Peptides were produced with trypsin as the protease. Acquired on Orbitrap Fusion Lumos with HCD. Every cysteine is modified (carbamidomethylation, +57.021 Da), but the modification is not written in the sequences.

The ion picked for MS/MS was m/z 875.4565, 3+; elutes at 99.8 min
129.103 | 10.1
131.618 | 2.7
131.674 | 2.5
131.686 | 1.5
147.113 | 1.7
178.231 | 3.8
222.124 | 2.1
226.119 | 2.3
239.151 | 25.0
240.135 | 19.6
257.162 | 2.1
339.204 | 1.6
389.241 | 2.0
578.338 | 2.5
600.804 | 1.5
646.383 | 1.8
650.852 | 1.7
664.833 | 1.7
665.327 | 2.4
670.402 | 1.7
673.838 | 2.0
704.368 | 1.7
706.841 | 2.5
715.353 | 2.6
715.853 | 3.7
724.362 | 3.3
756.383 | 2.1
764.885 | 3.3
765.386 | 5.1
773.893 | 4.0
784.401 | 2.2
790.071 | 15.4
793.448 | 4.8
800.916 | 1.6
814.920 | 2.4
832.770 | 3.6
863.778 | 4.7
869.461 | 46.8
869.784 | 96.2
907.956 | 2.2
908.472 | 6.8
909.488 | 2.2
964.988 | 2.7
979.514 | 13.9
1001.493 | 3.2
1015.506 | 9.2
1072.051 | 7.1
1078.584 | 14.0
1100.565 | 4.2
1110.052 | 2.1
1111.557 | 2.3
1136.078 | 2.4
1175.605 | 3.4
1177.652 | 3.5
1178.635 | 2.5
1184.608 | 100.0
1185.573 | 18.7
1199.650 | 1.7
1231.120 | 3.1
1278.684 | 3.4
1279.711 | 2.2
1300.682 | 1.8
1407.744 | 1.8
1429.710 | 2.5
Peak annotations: nothing assigned
Best match: unknown